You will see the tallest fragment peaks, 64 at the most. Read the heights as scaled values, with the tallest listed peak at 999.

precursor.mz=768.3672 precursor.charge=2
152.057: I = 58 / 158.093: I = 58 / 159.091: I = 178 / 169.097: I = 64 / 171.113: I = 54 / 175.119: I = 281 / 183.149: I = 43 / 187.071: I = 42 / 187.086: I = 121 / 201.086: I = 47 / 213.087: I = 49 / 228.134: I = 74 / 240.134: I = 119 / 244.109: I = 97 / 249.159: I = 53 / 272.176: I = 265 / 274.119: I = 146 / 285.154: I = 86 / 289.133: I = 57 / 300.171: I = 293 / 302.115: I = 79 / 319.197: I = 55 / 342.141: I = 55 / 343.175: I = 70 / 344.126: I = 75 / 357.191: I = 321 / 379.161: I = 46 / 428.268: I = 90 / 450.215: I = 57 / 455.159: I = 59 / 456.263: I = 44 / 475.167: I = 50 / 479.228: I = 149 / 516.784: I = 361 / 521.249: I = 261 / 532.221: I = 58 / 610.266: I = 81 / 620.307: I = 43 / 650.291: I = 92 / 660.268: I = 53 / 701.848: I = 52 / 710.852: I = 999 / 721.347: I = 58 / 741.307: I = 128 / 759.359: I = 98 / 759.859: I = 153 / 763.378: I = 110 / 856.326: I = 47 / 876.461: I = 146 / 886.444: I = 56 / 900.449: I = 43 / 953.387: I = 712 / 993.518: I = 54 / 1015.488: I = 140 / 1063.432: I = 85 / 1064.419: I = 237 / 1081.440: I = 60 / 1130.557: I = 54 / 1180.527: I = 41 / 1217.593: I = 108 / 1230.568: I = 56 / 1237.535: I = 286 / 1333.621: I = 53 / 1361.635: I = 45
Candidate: DWSDRLLEAGSMR - confident, 99%
Chemical formula: C64H102N20O22S
Monoisotopic mass: 1534.7198 Da
Precursor mass error: +0.0 ppm
Explained intensity: 46%
Bonds covered: 10 of 12
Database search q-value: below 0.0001
Protein's organism: Ruegeria pomeroyi
Neutral mass: 1534.720 Da
Ions assigned:
y1 175.119
y4 450.215
y5 521.249
y6 650.291
y7 763.378
y8 876.461
y9^2 516.784
y12^2 710.852
b2 302.115
b5 660.268
b7 886.444
b8 1015.488
b11 1230.568
b12 1361.635
y1-NH3 158.093
y2-NH3 289.133
y10-NH3 1130.557
y11-NH3 1217.593
y12-H2O^2 701.848
a2 274.119
a12 1333.621
precursor-H2O^2 759.359
precursor-NH3^2 759.859
EA internal 201.086
imm(W) 159.091

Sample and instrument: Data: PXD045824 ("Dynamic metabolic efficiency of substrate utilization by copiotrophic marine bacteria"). Organisms in this study: Alteromonas macleodii and Ruegeria pomeroyi DSS-3. Recorded for this sample: strain: DSS-3; material: cells; medium: glucose + acetate. The digestion used trypsin. The spectra were recorded on Orbitrap Fusion.